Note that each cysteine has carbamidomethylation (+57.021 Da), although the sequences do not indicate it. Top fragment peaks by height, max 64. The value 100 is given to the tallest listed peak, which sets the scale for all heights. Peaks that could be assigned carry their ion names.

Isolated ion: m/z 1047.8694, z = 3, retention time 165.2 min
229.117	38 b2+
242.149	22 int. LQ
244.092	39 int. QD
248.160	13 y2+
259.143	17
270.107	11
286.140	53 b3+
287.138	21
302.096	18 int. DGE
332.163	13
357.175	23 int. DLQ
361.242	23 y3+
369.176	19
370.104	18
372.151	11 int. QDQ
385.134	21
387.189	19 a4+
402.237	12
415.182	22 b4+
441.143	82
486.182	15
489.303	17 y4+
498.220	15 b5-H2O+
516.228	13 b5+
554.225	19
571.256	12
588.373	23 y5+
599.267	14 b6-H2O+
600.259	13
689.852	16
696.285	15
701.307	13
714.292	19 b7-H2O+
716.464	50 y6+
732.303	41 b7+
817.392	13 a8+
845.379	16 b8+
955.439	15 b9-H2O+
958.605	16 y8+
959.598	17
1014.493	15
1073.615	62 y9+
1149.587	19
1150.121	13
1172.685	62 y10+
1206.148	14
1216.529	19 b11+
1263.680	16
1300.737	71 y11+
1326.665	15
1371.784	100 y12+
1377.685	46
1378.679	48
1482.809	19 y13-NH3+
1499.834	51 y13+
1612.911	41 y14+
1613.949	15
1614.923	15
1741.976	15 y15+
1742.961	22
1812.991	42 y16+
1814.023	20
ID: LDGETTDLQDQIAELQAQVDELKVQLTK
Assignment confidence: fairly confident
Mods: none
Theoretical neutral mass: 3140.6089 Da
Matched intensity: 63%
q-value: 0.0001
Organism: Mus musculus
Precursor neutral mass: 3140.586 Da

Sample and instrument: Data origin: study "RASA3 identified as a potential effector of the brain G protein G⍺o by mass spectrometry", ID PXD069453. Organism of origin: Mus musculus. Experimental condition: material: whole brain lysate immunoprecipitate; treatment: anti-Gαo IP, GDP; dose: 100 µM nucleotide; extract: gel plug in-gel tryptic digest. Protein digestion was performed with trypsin. MS instrument: Q Exactive Plus.